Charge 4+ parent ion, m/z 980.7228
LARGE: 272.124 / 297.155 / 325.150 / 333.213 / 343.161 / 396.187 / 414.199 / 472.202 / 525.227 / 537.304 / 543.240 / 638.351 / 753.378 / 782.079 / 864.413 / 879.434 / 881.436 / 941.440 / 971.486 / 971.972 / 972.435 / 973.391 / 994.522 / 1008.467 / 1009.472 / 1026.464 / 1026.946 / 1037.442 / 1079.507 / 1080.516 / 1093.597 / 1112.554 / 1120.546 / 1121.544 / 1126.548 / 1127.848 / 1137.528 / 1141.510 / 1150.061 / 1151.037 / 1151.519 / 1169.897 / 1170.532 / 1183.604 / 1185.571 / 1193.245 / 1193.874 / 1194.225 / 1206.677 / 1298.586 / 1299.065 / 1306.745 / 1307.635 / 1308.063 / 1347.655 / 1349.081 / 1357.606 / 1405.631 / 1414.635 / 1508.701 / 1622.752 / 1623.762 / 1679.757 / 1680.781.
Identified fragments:
272.124	b3
325.150	b4-H2O
333.213	y3
343.161	b4
396.187	b5-H2O
414.199	b5
525.227	b6-H2O
537.304	y5
543.240	b6
638.351	y6
753.378	y7
864.413	y8-NH3
881.436	y8
994.522	y9
1093.597	y10
1112.554	y21-H2O++
1121.544	y21++
1126.548	y32+++
1150.061	y22++
1185.571	y23++
1193.245	y34+++
1206.677	y11
1299.065	b26-H2O++
1308.063	b26++
1349.081	b27-NH3++
1357.606	b27++
1405.631	b28-NH3++
1680.781	y32-NH3++
Top candidate: EAAAAEPPRENGLDEAGPGDETTGQEVIVIQDTGFSVK, carrying a sodium ion in place of a proton (+21.982 Da) at an undetermined site (confidence 40%); else other (confidence 60%)
Neutral mass: 3918.862 Da

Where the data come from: The study's record names Homo sapiens and Mus musculus. Digestion protease: trypsin. Run on Q Exactive.